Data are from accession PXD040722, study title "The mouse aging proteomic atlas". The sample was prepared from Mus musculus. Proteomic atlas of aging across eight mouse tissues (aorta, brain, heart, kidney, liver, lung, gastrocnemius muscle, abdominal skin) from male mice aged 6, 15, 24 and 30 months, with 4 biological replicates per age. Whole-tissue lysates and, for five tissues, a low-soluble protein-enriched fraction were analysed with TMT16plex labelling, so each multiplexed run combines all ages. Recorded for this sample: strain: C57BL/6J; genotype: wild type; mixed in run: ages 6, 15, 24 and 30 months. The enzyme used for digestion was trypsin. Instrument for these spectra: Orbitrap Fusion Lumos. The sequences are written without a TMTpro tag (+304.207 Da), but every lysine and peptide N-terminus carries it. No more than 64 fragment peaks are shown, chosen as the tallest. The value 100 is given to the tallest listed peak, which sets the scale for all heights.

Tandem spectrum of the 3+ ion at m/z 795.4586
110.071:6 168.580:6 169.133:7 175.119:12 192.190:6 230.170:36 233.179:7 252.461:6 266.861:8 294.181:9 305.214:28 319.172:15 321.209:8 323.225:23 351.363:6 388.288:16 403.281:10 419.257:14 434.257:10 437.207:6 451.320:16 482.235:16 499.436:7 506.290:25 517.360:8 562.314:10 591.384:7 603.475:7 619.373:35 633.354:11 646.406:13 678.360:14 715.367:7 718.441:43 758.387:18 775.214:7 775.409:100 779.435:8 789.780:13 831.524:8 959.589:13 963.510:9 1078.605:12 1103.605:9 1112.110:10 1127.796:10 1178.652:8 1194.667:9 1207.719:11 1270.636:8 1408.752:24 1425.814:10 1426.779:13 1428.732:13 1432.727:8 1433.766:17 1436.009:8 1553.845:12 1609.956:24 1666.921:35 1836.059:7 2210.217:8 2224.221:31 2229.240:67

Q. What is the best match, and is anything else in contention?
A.
  NSLVLQW[Dioxidation]KPPVYSGR [90%]

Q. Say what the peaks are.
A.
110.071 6 ?
168.580 6 ?
169.133 7 ?
175.119 12 y1
192.190 6 ?
230.170 36 ?
233.179 7 ?
252.461 6 ?
266.861 8 ?
294.181 9 internal PPV
305.214 28 whole tag
319.172 15 y3
321.209 8 ?
323.225 23 ?
351.363 6 ?
388.288 16 ?
403.281 10 ?
419.257 14 b1
434.257 10 ?
437.207 6 ?
451.320 16 ?
482.235 16 y4
499.436 7 ?
506.290 25 b2
517.360 8 ?
562.314 10 ?
591.384 7 a3
603.475 7 ?
619.373 35 b3
633.354 11 ?
646.406 13 ?
678.360 14 y6
715.367 7 ?
718.441 43 b4
758.387 18 y7-17
775.214 7 ?
775.409 100 y7
779.435 8 internal QW[Dioxidation]K
789.780 13 parent-17(3+)
831.524 8 b5
959.589 13 b6
963.510 9 ?
1078.605 12 ?
1103.605 9 ?
1112.110 10 ?
1127.796 10 ?
1178.652 8 ?
1194.667 9 ?
1207.719 11 y8
1270.636 8 ?
1408.752 24 y9-17
1425.814 10 ?
1426.779 13 ?
1428.732 13 ?
1432.727 8 ?
1433.766 17 ?
1436.009 8 ?
1553.845 12 y10
1609.956 24 b8
1666.921 35 y11
1836.059 7 ?
2210.217 8 ?
2224.221 31 ?
2229.240 67 ?

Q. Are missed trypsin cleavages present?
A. None were missed.

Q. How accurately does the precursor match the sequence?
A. The m/z calculates to 795.4576, so the error is +1.3 ppm.

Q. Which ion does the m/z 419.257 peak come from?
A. It is b1 at m/z 419.257: the first residue (N), charge 1+.

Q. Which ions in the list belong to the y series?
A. y1, y3, y4, y6, y7, y8, y10 and y11.